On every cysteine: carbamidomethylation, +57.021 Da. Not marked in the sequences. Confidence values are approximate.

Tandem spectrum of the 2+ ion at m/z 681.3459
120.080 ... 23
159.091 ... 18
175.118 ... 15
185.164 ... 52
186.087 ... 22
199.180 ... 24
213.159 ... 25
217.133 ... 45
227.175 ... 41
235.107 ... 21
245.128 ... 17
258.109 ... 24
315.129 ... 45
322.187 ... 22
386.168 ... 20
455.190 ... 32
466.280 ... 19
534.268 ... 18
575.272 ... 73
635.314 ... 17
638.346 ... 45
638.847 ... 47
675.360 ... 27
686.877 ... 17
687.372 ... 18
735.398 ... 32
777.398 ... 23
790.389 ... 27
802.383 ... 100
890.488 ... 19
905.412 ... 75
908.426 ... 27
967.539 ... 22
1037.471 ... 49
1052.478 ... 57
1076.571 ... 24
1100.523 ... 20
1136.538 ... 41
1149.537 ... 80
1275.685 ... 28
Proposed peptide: VLPFDDNICLR
Confidence: firm, 99%
Next best: none in contention
Calculated mass: 1360.6809 Da
Share of listed intensity explained: 34%
Backbone bonds with an ion: 6 of 10
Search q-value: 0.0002
Order not fixed by the main ion series: V1-L2, N7-L10
Annotated peaks: y1 (175.118) | y5 (675.360) | y6 (790.389) | y7 (905.412) | y8 (1052.478) | y9 (1149.537) | y9^2 (575.272) | b2 (213.159) | a2 (185.164) | Imm-F (120.080)

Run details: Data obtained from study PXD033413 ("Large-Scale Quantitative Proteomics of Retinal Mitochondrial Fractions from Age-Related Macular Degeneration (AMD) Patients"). The sample was prepared from Homo sapiens. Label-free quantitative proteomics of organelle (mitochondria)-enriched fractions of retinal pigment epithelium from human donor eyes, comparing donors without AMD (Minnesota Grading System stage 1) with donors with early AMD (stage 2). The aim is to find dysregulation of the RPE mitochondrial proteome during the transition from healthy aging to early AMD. Conditions of this sample: material: retinal pigment epithelium, organelle-enriched fraction; clinical group: early AMD (Minnesota Grading System stage 2). Digestion enzyme: trypsin. MS/MS acquired on Orbitrap Fusion Lumos.